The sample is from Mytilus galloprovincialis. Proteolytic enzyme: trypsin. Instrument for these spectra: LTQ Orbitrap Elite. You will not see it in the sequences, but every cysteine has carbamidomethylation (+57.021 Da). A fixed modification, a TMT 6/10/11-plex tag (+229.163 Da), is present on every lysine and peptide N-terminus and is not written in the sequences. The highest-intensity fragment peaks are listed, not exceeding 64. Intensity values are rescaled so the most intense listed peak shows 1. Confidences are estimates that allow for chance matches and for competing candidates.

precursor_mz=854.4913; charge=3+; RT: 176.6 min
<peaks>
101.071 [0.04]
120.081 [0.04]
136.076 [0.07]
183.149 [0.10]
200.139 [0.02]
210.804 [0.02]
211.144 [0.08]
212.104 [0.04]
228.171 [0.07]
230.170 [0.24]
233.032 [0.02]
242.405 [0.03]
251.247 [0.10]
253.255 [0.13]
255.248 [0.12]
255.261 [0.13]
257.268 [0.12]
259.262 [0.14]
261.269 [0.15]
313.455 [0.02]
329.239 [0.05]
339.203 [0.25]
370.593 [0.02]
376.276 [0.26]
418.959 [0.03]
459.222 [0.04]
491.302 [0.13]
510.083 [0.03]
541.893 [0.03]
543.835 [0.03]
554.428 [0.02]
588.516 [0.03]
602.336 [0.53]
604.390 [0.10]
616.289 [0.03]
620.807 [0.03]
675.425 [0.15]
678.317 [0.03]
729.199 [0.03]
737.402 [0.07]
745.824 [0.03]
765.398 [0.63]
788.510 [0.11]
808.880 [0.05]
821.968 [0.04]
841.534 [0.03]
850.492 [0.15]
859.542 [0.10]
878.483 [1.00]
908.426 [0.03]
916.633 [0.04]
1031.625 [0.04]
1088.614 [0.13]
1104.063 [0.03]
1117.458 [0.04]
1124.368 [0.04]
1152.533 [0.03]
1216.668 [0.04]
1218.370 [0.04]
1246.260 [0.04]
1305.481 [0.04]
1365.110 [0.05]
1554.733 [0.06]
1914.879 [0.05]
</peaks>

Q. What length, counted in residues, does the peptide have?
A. The peptide has 21 residues.

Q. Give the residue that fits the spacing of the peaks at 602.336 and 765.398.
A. The spacing of 163.062 matches tyrosine (Y), whose residue mass is 163.063.

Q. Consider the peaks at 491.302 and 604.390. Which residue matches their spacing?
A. The gap equals 113.088 and corresponds to leucine or isoleucine (L/I), which has a residue mass of 113.084.

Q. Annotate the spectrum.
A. y1 +K (376.276), y2 +D (491.302), y3 +L (604.390), y4 +A (675.425), y5 +I (788.510), y6 +A (859.542), y8 +TA (1031.625), b1 +V (329.239), b4 +SAD (602.336), b5 +Y (765.398), b6 +L (878.483), b8 +PL (1088.614), b9 +Q (1216.668), y6-H2O (841.534), a5 (737.402), a6 (850.492), internal-LP-CO (183.149), internal-LP (211.144), internal-PLQ (339.203), Q immonium (101.071), Y immonium (136.076), whole tag (230.170)

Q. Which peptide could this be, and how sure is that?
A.
1) VSADYLPLQVSGATAAIALDK (99%)

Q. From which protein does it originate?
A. Enoyl reductase (ER) domain-containing protein (MGAL_10B037349, A0A8B6CCE9), residues 120 to 140.

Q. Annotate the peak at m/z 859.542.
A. m/z 859.542 is y6: the last 6 residues (AIALDK), charge 1+.

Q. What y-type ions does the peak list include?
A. y1, y2, y3, y4, y5, y6 and y8.

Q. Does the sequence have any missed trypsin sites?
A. No, none.